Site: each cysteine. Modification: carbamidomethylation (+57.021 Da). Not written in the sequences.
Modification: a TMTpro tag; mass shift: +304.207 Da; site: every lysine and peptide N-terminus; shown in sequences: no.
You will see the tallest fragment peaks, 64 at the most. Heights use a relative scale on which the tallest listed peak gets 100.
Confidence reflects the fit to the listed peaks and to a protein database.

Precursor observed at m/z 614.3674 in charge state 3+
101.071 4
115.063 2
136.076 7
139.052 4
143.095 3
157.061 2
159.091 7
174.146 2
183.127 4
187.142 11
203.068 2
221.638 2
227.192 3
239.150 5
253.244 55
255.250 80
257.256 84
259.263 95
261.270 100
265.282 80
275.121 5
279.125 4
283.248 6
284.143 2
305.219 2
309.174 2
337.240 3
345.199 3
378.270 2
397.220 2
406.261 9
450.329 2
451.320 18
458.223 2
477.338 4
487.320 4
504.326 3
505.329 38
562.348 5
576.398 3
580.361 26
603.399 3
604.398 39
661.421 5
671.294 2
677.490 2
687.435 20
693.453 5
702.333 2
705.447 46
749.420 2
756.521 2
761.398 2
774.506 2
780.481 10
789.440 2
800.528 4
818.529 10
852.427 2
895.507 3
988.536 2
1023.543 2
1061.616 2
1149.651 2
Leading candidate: TVVTLQDSLEK
P(correct): 99%
Other possibilities: none close
Mods: only the fixed ones
Molecular formula: C69[13C]14H143N15[15N]4O26
Order not shown by the fragments: none
Peak assignments:
101.071 4 imm. Q
115.063 2 none
136.076 7 none
139.052 4 none
143.095 3 none
157.061 2 none
159.091 7 none
174.146 2 none
183.127 4 none
187.142 11 none
203.068 2 none
221.638 2 none
227.192 3 none
239.150 5 none
253.244 55 none
255.250 80 none
257.256 84 none
259.263 95 none
261.270 100 none
265.282 80 none
275.121 5 none
279.125 4 none
283.248 6 none
284.143 2 none
305.219 2 none
309.174 2 none
337.240 3 none
345.199 3 none
378.270 2 a1
397.220 2 none
406.261 9 b1
450.329 2 none
451.320 18 y1
458.223 2 internal TLQD
477.338 4 a2
487.320 4 b2-H2O
504.326 3 none
505.329 38 b2
562.348 5 y2-H2O
576.398 3 a3
580.361 26 y2
603.399 3 none
604.398 39 b3
661.421 5 none
671.294 2 none
677.490 2 none
687.435 20 b4-H2O
693.453 5 y3
702.333 2 none
705.447 46 b4
749.420 2 none
756.521 2 none
761.398 2 none
774.506 2 none
780.481 10 y4
789.440 2 none
800.528 4 b5-H2O
818.529 10 b5
852.427 2 none
895.507 3 y5
988.536 2 none
1023.543 2 none
1061.616 2 b7
1149.651 2 none

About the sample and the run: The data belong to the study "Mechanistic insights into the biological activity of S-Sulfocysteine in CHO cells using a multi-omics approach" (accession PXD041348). The sample was sourced from Cricetulus griseus. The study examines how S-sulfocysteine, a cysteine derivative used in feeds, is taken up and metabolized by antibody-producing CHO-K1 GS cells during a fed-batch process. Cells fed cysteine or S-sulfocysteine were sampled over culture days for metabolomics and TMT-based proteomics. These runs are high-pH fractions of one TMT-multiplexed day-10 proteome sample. The sample: run type: fraction series; strain: CHO-K1 GS; material: cells; extract: tryptic peptides, high pH reversed-phase fraction; fraction: fraction 2. Proteins were proteolysed with trypsin. Instrument: timsTOF Pro.